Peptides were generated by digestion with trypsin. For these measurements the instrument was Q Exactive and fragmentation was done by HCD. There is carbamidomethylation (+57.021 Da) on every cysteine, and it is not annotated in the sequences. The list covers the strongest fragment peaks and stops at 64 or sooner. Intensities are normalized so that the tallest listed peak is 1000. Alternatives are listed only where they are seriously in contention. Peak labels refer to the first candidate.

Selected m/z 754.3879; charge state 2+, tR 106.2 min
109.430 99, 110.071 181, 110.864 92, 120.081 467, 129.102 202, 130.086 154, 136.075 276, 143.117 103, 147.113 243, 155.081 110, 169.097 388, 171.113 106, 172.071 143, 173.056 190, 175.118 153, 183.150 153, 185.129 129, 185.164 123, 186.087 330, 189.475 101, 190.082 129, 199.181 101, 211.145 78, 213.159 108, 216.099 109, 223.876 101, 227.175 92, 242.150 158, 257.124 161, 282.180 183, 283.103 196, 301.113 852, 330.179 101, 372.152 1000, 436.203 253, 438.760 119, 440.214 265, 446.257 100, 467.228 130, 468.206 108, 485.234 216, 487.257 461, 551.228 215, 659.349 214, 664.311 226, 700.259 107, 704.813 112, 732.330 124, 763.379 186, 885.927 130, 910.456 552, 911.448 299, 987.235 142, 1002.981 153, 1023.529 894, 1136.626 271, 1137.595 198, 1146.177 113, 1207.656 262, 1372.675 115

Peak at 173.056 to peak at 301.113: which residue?
A gap of 128.057 fits glutamine (Q), residue mass 128.059.

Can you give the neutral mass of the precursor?
Multiplying (m/z − 1.00728) by 2 gives a neutral mass of 1506.761 Da.

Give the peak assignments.
147.113 = y1, 436.203 = y4, 551.228 = y5, 664.311 = y6, 763.379 = y7, 910.456 = y8, 1023.529 = y9, 1136.626 = y10, 1207.656 = y11, 173.056 = b2, 301.113 = b3, 372.152 = b4, 485.234 = b5, 129.102 = y1-H2O, 130.086 = y1-NH3, 659.349 = y12-H2O^2, 283.103 = b3-H2O, 467.228 = b5-H2O, 468.206 = b5-NH3, 185.129 = internal-AI, 185.164 = internal-VI-CO, 186.087 = internal-GQ, 199.181 = internal-II-CO, 213.159 = internal-VI, 227.175 = internal-II, 257.124 = internal-GQA, 120.081 = immonium F

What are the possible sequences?
DGQAIIFVIDSSDK
Confidence: 99%

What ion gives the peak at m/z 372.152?
You are looking at b4 at m/z 372.152, which corresponds to the first 4 residues (DGQA), charge 1+.

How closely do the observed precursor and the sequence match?
Calculation gives m/z 754.3856, hence an error of +3.1 ppm.

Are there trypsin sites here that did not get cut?
Count: 0.

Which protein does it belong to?
ADP-ribosylation factor-like protein 6 (Arl6, O88848), residues 86 to 99.